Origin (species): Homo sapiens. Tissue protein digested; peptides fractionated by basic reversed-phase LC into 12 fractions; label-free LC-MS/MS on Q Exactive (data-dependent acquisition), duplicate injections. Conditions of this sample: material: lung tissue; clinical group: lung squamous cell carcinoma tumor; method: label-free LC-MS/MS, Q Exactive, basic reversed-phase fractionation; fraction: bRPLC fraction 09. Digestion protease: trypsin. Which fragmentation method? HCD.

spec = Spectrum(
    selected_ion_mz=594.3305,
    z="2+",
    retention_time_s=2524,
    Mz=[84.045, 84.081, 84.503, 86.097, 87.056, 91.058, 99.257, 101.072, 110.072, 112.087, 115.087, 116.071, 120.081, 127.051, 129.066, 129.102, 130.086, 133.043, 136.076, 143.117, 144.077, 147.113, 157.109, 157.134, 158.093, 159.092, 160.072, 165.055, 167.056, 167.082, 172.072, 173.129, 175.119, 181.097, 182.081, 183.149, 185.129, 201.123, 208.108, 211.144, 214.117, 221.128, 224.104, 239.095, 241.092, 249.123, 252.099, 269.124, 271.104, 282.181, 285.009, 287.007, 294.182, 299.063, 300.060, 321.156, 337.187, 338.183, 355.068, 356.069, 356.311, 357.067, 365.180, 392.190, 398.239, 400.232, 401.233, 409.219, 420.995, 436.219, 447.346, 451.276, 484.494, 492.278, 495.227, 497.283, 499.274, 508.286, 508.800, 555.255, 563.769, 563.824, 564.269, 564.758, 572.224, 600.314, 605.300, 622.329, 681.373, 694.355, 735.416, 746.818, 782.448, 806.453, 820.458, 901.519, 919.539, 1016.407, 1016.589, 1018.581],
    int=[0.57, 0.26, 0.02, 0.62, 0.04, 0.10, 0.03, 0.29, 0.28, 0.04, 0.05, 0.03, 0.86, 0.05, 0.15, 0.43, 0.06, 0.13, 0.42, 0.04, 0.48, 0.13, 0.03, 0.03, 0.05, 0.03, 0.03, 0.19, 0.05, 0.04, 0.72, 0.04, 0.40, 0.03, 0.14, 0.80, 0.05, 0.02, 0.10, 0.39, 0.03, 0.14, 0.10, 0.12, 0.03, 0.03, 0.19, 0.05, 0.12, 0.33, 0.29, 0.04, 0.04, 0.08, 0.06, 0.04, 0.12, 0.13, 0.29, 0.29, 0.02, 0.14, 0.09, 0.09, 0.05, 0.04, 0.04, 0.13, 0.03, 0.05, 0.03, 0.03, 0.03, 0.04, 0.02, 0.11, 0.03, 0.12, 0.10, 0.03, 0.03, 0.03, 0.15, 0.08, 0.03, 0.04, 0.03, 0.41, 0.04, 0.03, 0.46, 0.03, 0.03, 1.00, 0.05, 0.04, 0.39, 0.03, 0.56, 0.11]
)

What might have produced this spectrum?
* (+43.01)-QPLALNVAYR | very high

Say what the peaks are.
imm Q-NH3	84.045
imm L/I	86.097
imm N	87.056
imm Q	101.072
imm R-NH3	112.087
imm Y	136.076
a1	144.077
y1-H2O	157.109
internal-LA-CO	157.134
y1-NH3	158.093
b1	172.072
y1	175.119
internal-PL-CO	183.149
internal-LA	185.129
internal-PL	211.144
internal-NV	214.117
b2-NH3	252.099
b2	269.124
internal-PLA	282.181
y2-NH3	321.156
y2	338.183
b3-NH3	365.180
y3-NH3	392.190
internal-ALNV	398.239
y3	409.219
b4-NH3	436.219
y4	508.286
y9(2+)	508.800
y5-NH3	605.300
y5	622.329
y6	735.416
y7	806.453
y8	919.539
y9	1016.589

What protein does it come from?
Interleukin enhancer-binding factor 2 (ILF2, Q12905), residues 260 to 269.

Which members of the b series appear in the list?
b1 and b2.

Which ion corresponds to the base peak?
That peak, m/z 806.453, is y7: the last 7 residues (ALNVAYR), charge 1+.

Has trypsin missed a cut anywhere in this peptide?
Count: 0.